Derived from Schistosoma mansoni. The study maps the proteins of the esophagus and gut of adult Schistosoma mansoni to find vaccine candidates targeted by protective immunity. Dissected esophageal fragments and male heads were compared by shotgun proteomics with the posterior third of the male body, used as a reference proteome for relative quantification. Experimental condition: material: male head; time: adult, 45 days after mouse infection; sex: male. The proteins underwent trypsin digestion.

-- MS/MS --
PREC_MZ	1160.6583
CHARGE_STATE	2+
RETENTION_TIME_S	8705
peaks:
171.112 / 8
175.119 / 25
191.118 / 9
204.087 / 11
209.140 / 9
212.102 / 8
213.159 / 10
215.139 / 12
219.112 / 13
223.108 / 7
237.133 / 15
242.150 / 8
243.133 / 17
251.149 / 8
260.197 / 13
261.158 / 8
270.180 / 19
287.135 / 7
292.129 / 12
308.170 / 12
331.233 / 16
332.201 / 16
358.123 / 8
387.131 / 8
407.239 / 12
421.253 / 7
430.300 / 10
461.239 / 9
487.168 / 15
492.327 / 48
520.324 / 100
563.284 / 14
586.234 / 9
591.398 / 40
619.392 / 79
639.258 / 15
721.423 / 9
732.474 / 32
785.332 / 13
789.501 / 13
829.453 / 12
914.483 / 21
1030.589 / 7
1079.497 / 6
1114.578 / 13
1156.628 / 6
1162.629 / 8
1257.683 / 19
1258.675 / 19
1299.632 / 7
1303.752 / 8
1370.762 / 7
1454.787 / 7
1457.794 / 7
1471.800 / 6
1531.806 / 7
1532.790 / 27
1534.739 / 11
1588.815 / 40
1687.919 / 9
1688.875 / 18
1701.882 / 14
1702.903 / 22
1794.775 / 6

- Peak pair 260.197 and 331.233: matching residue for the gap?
  The step is 71.036; alanine (A) has residue mass 71.037 and matches it.

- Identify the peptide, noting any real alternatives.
  VLGLHVLGPNAGEITQGYAVAIK
Confidence: firm

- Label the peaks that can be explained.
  {"y2": 260.197, "y3": 331.233, "y4": 430.300, "y7": 721.423, "y15": 1531.806, "y16": 1588.815, "b2": 213.159, "b3": 270.180, "b5": 520.324, "b6": 619.392, "b7": 732.474, "b8": 789.501, "b13": 1257.683, "b14": 1370.762, "b15-NH3": 1454.787, "a5": 492.327, "a6": 591.398, "internal AVA": 242.150, "internal TQG": 287.135, "internal GYA": 292.129, "internal GLH": 308.170, "internal GLHV": 407.239, "internal LGLH": 421.253}